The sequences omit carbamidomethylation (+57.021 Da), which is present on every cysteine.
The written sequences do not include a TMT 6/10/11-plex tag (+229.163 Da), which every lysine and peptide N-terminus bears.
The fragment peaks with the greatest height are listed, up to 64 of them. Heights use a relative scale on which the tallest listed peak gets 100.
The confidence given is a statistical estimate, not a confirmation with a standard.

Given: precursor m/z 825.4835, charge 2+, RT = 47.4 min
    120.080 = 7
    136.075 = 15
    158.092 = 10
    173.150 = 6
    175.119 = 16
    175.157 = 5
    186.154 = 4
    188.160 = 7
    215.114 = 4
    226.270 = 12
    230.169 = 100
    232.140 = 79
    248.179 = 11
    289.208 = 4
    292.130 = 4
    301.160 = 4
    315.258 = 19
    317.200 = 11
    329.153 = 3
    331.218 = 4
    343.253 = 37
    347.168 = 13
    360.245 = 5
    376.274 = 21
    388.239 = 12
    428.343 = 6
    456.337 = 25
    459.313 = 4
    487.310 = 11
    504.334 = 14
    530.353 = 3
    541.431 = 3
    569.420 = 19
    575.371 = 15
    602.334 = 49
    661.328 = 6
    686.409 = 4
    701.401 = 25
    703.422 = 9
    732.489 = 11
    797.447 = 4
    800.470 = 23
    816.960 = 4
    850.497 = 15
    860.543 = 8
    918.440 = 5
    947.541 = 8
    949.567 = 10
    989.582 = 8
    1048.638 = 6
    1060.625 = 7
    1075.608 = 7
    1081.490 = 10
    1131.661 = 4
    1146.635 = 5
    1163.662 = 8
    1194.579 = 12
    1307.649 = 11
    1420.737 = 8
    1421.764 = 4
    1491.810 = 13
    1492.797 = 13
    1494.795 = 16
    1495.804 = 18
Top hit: SAVDVVFQAQK (0.99)
PTMs: only the fixed ones; Molecular formula: C69[13C]8H126N16[15N]2O21; Monoisotopic mass: 1648.9554 Da; Mass error: -1.8 ppm; Explained intensity: 44%; Cleavages seen: 10 of 10; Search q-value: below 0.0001; Order not shown by the fragments: none
Ion assignments: imm F at 120.080 | cleaved tag at 230.169 | a1 at 289.208 | b1 at 317.200 | a2 at 360.245 | y1 at 376.274 | b2 at 388.239 | a3 at 459.313 | b3 at 487.310 | y2 at 504.334 | y3 at 575.371 | b4 at 602.334 | y4-17 at 686.409 | b5 at 701.401 | y4 at 703.422 | b6 at 800.470 | y5 at 850.497 | b7 at 947.541 | y6 at 949.567 | y7 at 1048.638 | b8 at 1075.608 | b9 at 1146.635 | y8 at 1163.662

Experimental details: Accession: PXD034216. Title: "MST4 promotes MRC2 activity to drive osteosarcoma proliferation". The sample comes from Homo sapiens. Recorded for this sample: strain: SaOS-2; material: osteosarcoma cells; tmt mix: MST4 overexpression and empty vector control, three replicates each. Digest: trypsin. MS instrument: Orbitrap Fusion | fragmentation: HCD.